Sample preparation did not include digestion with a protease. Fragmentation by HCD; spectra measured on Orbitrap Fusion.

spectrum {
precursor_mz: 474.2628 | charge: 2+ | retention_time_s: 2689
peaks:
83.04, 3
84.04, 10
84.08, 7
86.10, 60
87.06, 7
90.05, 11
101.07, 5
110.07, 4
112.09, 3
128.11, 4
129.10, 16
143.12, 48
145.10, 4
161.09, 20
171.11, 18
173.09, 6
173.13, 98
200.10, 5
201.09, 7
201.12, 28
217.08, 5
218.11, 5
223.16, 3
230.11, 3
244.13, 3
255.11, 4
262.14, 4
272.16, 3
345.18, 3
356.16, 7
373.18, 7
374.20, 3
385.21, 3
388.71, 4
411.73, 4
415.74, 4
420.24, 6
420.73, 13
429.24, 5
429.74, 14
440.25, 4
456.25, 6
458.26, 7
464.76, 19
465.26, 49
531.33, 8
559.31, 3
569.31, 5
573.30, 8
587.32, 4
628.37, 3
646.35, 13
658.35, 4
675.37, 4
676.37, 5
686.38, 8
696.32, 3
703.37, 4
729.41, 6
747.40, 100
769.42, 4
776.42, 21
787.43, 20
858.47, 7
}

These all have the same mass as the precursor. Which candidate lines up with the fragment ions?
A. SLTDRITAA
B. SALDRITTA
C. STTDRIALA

Choice A (SLTDRITAA).

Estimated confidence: very strong
Assignments:
| m/z | ion |
|---|---|
| 90.05 | y1 |
| 161.09 | y2 |
| 262.14 | y3 |
| 531.33 | y5 |
| 646.35 | y6 |
| 747.40 | y7 |
| 374.20 | y7++ |
| 201.12 | b2 |
| 573.30 | b5 |
| 686.38 | b6 |
| 787.43 | b7 |
| 858.47 | b8 |
| 429.74 | b8++ |
| 244.13 | y3-H2O |
| 769.42 | b7-H2O |
| 385.21 | b7-H2O++ |
| 420.73 | b8-H2O++ |
| 173.13 | a2 |
| 465.26 | parent-H2O++ |
| 145.10 | TA-CO internal |
| 173.09 | TA internal |
| 217.08 | TD internal |
| 373.18 | TDR internal |
| 86.10 | imm(L/I) |
| 112.09 | imm(R-NH3) |